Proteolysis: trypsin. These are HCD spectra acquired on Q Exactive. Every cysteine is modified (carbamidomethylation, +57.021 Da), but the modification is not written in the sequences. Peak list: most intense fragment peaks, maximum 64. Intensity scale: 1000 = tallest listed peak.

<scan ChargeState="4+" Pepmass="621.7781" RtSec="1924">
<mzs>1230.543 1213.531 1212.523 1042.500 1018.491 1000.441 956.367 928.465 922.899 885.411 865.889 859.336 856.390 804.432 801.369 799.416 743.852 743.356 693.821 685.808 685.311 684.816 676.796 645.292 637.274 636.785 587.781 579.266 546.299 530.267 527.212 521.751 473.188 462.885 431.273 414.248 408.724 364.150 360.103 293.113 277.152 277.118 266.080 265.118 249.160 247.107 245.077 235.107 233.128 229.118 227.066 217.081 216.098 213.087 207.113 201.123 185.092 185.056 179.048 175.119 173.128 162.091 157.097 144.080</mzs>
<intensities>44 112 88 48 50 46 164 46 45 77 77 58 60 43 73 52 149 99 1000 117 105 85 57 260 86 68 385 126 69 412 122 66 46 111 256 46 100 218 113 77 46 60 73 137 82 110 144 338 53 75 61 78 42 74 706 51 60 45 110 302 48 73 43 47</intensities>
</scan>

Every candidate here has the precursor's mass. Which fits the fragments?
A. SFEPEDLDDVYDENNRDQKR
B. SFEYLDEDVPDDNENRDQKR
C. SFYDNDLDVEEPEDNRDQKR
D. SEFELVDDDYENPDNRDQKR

B: SFEYLDEDVPDDNENRDQKR.

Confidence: high, 99%
Annotation:
693.821 → y(11)^2
207.113 → a(2)
530.267 → y(8)^2
587.781 → y(9)^2
235.107 → b(2)
175.119 → y(1)
645.292 → y(10)^2
431.273 → y(3)
364.150 → b(3)
743.852 → y(12)^2 13C
245.077 → DE internal
265.118 → EY-28 internal
579.266 → y(9)-17^2
527.212 → b(4)
685.808 → y(11)-17^2 13C
360.103 → DED internal
462.885 → y(11)^3
685.311 → y(11)-17^2
408.724 → y(6)^2
743.356 → y(12)^2
684.816 → y(11)-18^2
249.160 → YL-28 internal
217.081 → DE-28 internal
293.113 → EY internal
229.118 → LD internal
213.087 → PD internal
546.299 → y(4)
636.785 → y(10)-17^2
521.751 → y(8)-17^2
227.066 → DE-18 internal
185.092 → PD-28 internal
277.118 → FE internal
856.390 → y(14)-18^2
799.416 → y(6)-17
201.123 → LD-28 internal
1042.500 → y(8)-17
277.152 → YL internal
414.248 → y(3)-17
928.465 → y(7)-17
473.188 → LDED internal
922.899 → y(15)^2